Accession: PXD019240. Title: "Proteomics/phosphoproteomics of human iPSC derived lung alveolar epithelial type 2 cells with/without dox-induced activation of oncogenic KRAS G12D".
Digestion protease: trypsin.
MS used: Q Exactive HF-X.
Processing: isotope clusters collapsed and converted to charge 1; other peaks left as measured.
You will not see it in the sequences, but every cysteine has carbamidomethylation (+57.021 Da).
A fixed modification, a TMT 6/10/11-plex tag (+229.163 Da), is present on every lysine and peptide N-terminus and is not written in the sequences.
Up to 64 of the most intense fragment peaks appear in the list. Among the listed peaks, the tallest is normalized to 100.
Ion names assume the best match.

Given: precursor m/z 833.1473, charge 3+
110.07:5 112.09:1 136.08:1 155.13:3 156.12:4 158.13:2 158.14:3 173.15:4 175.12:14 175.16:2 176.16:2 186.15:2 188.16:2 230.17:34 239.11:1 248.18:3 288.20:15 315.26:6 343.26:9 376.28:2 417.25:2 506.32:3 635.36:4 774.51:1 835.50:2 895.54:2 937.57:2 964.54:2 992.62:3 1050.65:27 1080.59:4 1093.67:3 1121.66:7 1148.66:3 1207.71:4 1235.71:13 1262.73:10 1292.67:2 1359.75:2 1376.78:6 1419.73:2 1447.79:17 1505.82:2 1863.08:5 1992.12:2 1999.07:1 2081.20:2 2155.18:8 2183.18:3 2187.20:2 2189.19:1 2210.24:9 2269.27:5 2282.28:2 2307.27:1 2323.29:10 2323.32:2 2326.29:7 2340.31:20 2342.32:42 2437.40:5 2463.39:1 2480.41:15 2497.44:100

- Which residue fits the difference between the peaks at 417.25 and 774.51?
  That is a gap of 357.26, so it matches lysine (K) with a TMT 6/10/11-plex tag (residue mass 357.26).

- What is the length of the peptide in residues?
  Peptide length = 14 residues.

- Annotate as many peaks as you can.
  m/z 175.12: y1 +R
m/z 288.20: y2 +L
m/z 417.25: y3 +E
m/z 774.51: y4 +K
m/z 937.57: y5 +Y
m/z 1050.65: y6 +I
m/z 1262.73: y8 +PD
m/z 1376.78: y9 +N
m/z 1505.82: y10 +E
m/z 1863.08: y11 +K
m/z 1992.12: y12 +E
m/z 2155.18: y13 +Y
m/z 343.26: b1 +L
m/z 506.32: b2 +Y
m/z 635.36: b3 +E
m/z 992.62: b4 +K
m/z 1121.66: b5 +E
m/z 1235.71: b6 +N
m/z 1447.79: b8 +PD
m/z 2081.20: b11 +IYK
m/z 2210.24: b12 +E
m/z 2323.32: b13 +L
m/z 1148.66: y7-NH3
m/z 1359.75: y9-NH3
m/z 315.26: a1
m/z 1093.67: a5
m/z 1207.71: a6
m/z 2497.44: prec
m/z 112.09: immonium R-NH3
m/z 136.08: immonium Y
m/z 230.17: whole tag

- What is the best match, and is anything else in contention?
    LYEKENPDIYKELR (prob. 99%)

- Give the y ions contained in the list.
  y1, y2, y3, y4, y5, y6, y8, y9, y10, y11, y12 and y13.